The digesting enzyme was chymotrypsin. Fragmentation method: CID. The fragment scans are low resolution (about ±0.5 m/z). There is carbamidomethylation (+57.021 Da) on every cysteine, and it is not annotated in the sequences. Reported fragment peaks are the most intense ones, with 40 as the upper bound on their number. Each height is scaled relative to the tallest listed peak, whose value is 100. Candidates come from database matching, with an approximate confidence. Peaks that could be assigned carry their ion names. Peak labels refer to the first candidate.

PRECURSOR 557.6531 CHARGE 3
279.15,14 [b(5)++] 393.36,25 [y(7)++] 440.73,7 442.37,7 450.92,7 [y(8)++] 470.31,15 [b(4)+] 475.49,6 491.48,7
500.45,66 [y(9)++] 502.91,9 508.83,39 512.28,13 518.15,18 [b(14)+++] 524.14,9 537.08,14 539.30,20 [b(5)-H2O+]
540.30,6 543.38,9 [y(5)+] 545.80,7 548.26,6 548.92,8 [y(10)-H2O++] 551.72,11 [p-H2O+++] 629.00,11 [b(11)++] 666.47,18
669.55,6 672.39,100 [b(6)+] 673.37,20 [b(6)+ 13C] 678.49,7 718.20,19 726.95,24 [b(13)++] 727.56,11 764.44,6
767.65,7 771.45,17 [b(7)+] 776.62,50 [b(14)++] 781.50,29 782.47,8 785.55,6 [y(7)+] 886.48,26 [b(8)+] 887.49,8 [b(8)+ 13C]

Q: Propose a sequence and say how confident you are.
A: RISISDVDNKKPVVT
Probability correct: 99%
Close rivals: none

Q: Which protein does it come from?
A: FRAS1-related extracellular matrix protein 2 (FREM2, Q5SZK8), residues 1523 to 1537.